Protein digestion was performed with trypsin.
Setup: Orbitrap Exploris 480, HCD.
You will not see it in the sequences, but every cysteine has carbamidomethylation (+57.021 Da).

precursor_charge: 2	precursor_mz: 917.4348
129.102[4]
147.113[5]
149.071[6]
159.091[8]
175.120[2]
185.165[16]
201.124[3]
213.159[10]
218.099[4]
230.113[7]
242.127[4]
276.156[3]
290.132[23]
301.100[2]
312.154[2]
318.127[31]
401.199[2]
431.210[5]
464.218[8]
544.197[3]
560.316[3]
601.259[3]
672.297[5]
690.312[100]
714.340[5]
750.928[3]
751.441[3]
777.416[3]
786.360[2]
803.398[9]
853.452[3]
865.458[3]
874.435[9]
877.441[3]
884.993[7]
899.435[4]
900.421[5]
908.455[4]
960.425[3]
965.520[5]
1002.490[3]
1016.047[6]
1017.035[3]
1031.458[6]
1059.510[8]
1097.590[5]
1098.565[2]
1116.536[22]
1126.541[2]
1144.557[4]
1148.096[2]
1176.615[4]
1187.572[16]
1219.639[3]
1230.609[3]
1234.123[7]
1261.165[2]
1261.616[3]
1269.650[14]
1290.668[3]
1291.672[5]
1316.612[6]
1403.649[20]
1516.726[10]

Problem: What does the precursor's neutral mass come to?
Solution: The calculation (m/z − 1.00728) × 2 returns 1832.855 Da.

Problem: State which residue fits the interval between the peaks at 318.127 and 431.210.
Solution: The distance between the peaks is 113.083, which fits the residue mass of leucine or isoleucine (L/I), 113.084.

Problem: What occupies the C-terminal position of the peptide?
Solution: K, that is, lysine.

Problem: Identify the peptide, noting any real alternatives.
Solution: WMISEAGGQAIPEGMEK, very likely

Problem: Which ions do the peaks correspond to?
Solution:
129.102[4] y1-H2O+
147.113[5] y1+
149.071[6] unassigned
159.091[8] imm(W)
175.120[2] unassigned
185.165[16] unassigned
201.124[3] internal IS
213.159[10] unassigned
218.099[4] unassigned
230.113[7] unassigned
242.127[4] unassigned
276.156[3] y2+
290.132[23] a2+
301.100[2] unassigned
312.154[2] unassigned
318.127[31] b2+
401.199[2] unassigned
431.210[5] b3+
464.218[8] y4+
544.197[3] unassigned
560.316[3] unassigned
601.259[3] unassigned
672.297[5] y6-H2O+
690.312[100] y6+
714.340[5] unassigned
750.928[3] unassigned
751.441[3] unassigned
777.416[3] unassigned
786.360[2] y7-NH3+
803.398[9] y7+
853.452[3] unassigned
865.458[3] unassigned
874.435[9] y8+
877.441[3] unassigned
884.993[7] unassigned
899.435[4] unassigned
900.421[5] unassigned
908.455[4] unassigned
960.425[3] b9+
965.520[5] unassigned
1002.490[3] y9+
1016.047[6] unassigned
1017.035[3] unassigned
1031.458[6] b10+
1059.510[8] y10+
1097.590[5] unassigned
1098.565[2] unassigned
1116.536[22] y11+
1126.541[2] b11-H2O+
1144.557[4] b11+
1148.096[2] unassigned
1176.615[4] unassigned
1187.572[16] y12+
1219.639[3] unassigned
1230.609[3] unassigned
1234.123[7] unassigned
1261.165[2] unassigned
1261.616[3] unassigned
1269.650[14] unassigned
1290.668[3] unassigned
1291.672[5] unassigned
1316.612[6] y13+
1403.649[20] y14+
1516.726[10] y15+

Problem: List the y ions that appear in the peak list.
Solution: y1, y2, y4, y6, y7, y8, y9, y10, y11, y12, y13, y14 and y15.

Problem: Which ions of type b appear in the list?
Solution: b2, b3, b9, b10 and b11.

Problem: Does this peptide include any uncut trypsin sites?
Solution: None were missed.

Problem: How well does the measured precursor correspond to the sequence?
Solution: Theoretical m/z 917.4291; mass error +6.2 ppm.